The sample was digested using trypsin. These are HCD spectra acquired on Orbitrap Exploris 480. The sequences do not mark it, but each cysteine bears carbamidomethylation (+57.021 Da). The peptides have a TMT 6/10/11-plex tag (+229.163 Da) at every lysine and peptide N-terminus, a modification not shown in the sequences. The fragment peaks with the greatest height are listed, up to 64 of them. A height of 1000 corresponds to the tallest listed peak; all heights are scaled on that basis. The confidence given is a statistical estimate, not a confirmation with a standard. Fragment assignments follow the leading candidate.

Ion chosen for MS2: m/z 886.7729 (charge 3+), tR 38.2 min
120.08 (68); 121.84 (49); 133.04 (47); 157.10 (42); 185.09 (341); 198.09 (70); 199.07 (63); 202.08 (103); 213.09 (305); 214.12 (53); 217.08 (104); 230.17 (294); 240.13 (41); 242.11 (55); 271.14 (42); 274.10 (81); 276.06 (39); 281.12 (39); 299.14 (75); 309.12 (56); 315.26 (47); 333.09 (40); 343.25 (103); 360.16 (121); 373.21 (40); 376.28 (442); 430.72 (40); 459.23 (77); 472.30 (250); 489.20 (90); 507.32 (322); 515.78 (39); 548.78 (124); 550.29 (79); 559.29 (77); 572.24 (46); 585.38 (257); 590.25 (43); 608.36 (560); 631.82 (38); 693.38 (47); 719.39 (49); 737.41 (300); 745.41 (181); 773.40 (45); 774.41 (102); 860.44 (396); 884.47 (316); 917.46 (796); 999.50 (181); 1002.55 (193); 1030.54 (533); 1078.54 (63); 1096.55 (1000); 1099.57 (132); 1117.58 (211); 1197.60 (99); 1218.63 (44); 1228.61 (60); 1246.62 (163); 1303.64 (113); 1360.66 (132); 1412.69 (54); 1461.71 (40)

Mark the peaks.
- 376.28: y1
- 507.32: y2
- 608.36: y3
- 737.41: y4
- 884.47: y5
- 999.50: y6
- 1096.55: y7
- 548.78: y7(2+)
- 1197.60: y8
- 1412.69: y11
- 343.25: b1
- 472.30: b2
- 585.38: b3
- 745.41: b4
- 860.44: b5
- 917.46: b6
- 1030.54: b7
- 1117.58: b8
- 1246.62: b9
- 1303.64: b10
- 1360.66: b11
- 1461.71: b12
- 719.39: y4-18
- 1078.54: y7-18
- 1099.57: b8-18
- 1228.61: b9-18
- 315.26: a1
- 1002.55: a7
- 1218.63: a9
- 185.09: int. PD-28
- 199.07: int. SE-18
- 213.09: int. PD
- 217.08: int. SE
- 274.10: int. SEG
- 276.06: int. CD
- 333.09: int. CDG
- 360.16: int. PDF
- 489.20: int. PDFE
- 590.25: int. PDFET
- 120.08: imm(F)
- 133.04: imm(C(cam))
- 230.17: whole tag

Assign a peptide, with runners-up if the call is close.
IELCDGLSEGGTTPDFETMK, very strong

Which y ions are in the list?
y1, y2, y3, y4, y5, y6, y7, y8 and y11.

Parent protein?
PF03932 family protein CutC (cutC, A0A411DLK5, Chryseobacterium indologenes), residues 25 to 44.

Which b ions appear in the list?
b1, b2, b3, b4, b5, b6, b7, b8, b9, b10, b11 and b12.